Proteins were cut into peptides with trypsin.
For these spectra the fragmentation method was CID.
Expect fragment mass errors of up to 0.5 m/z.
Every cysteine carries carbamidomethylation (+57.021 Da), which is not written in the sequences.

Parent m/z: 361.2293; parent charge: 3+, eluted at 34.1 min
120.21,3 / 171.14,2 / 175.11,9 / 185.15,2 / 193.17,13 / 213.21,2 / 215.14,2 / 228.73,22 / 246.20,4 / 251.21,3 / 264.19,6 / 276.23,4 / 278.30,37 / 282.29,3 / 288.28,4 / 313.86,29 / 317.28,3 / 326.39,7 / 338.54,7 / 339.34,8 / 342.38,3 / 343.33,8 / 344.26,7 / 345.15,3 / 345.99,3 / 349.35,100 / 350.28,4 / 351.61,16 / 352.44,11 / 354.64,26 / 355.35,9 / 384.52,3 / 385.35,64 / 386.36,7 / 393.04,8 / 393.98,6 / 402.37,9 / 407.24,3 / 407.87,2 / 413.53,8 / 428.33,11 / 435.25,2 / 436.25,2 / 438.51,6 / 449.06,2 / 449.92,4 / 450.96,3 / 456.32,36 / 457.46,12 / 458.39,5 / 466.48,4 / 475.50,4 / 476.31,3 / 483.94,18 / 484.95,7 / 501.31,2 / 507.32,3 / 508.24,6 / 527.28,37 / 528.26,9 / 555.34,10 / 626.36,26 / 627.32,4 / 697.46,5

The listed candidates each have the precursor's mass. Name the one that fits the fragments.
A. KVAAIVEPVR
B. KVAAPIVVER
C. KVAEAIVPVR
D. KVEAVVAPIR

Best fit: D

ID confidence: 99%
Fragment assignments:
y1 175.11
y2 288.28
y3 385.35
y3++ 193.17
y4 456.32
y4++ 228.73
y5 555.34
y5++ 278.30
b5 527.28
b5++ 264.19
b6 626.36
b6++ 313.86
b7 697.46
b7++ 349.35
p-H2O+++ 355.35
y3 isotope 386.36
y4 isotope 457.46
b5 isotope 528.26
b6 isotope 627.32